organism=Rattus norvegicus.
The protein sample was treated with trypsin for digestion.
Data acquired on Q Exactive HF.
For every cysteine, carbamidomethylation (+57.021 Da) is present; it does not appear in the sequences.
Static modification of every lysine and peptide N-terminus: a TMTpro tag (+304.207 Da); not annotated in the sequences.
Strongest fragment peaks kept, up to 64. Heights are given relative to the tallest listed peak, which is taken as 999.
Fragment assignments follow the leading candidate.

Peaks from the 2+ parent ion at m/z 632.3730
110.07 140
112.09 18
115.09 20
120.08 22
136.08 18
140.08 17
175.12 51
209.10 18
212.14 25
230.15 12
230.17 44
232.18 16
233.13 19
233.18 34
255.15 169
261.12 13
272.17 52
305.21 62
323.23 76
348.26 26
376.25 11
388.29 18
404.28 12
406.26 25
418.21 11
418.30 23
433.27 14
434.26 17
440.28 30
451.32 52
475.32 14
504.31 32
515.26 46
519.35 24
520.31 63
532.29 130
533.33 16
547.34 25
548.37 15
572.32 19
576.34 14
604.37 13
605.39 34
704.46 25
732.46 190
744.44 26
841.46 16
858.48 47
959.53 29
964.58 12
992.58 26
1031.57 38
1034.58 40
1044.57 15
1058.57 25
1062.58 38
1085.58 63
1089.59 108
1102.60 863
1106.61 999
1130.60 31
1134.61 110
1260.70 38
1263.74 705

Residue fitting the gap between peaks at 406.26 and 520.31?
The step is 114.05; asparagine (N) has residue mass 114.04 and matches it.

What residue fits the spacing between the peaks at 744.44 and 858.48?
With a residue mass of 114.04, asparagine (N) matches the gap of 114.04.

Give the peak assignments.
y1 175.12, y2 272.17, y4 532.29, y6 744.44, y7 858.48, b1 406.26, b2 520.31, b4 732.46, b6 992.58, y2-NH3 255.15, y3-NH3 418.21, y4-NH3 515.26, y7-NH3 841.46, a3 605.39, a4 704.46, a6 964.58, precursor 1263.74, immonium R-NH3 112.09, immonium Y 136.08, intact tag 305.21

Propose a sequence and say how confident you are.
TNLVPYPR (0.98)

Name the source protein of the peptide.
Tubulin alpha-8 chain (Tuba8, Q6AY56), residues 257 to 264; number of other genes with the same peptide: 10.

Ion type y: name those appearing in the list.
y1, y2, y4, y6 and y7.

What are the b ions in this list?
b1, b2, b4 and b6.